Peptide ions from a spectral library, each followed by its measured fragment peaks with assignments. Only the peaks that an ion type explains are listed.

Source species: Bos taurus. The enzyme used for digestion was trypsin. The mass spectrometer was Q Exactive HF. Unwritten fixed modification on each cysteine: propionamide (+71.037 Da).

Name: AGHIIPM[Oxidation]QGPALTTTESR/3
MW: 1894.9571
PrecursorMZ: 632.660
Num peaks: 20
175.119 135 y(1)
226.118 198 internal GPA
245.094 102 internal PM[Oxidation]
262.151 207 y(2)
266.124 306 b(3)
295.176 150 b(6)(2+)
379.210 418 b(4)
430.174 121 internal PM[Oxidation]QG
432.725 122 b(8)(2+)
461.233 287 b(9)(2+)
464.295 171 a(5)
488.260 158 y(9)(2+)
492.296 642 b(5)
593.285 393 y(5)
694.336 999 y(6)
807.416 521 y(7)
878.445 178 y(8)
921.461 193 b(9)
975.512 806 y(9)
1032.523 348 y(10)
ID confidence: 99%

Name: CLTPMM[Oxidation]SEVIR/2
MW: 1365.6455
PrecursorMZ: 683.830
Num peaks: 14
102.055 94 Imm-E
147.059 377 a(1)
175.119 527 y(1)
260.143 999 a(2)
288.138 619 b(2)
389.185 884 b(3)
489.742 379 y(8)(2+)
531.262 163 y(9)-H2O(2+)
540.265 221 y(9)(2+)
750.382 138 y(6)
914.480 611 y(8)-CH4SO
978.479 891 y(8)
1079.522 368 y(9)
1192.596 110 y(10)
ID confidence: 95%

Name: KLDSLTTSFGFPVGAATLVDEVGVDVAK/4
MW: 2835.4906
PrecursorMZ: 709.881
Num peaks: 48
197.129 143 internal PV
200.140 70 y(2)-H2O
201.124 101 y(2)-NH3
215.104 71 internal VD
215.140 74 internal LT
218.149 187 y(2)
245.077 207 internal DE
254.149 115 internal PVG
272.125 123 internal GVD
301.151 59 internal GAAT
317.219 157 y(3)
325.187 165 internal PVGA
344.145 82 internal VDE
371.193 116 internal VGVD
396.224 239 internal PVGAA
414.234 116 y(4)-H2O
432.245 252 y(4)
497.273 98 b(9)(2+)
531.316 165 y(5)
557.331 71 b(5)
588.335 999 y(6)
599.310 77 b(11)(2+)
647.836 58 b(12)(2+)
648.334 80 b(12)(2+) 13C
658.374 79 b(6)
687.404 424 y(7)
759.426 59 b(7)
761.405 81 b(15)(2+)
798.435 67 y(8)-H2O
816.444 199 y(8)
820.450 178 y(17)(2+)
828.445 148 b(8)-H2O
829.430 62 b(8)-NH3
838.437 78 b(17)-H2O(2+)
846.454 132 b(8)
931.472 640 y(9)
953.502 85 b(19)(2+)
993.517 89 b(9)
1012.516 75 y(10)-H2O
1030.545 366 y(10)
1050.546 430 b(10)
1143.618 120 y(11)
1179.599 100 b(11)-H2O
1197.619 467 b(11)
1244.672 89 y(12)
1315.700 74 y(13)
1393.740 61 b(13)
1443.748 125 y(15)
ID confidence: 99%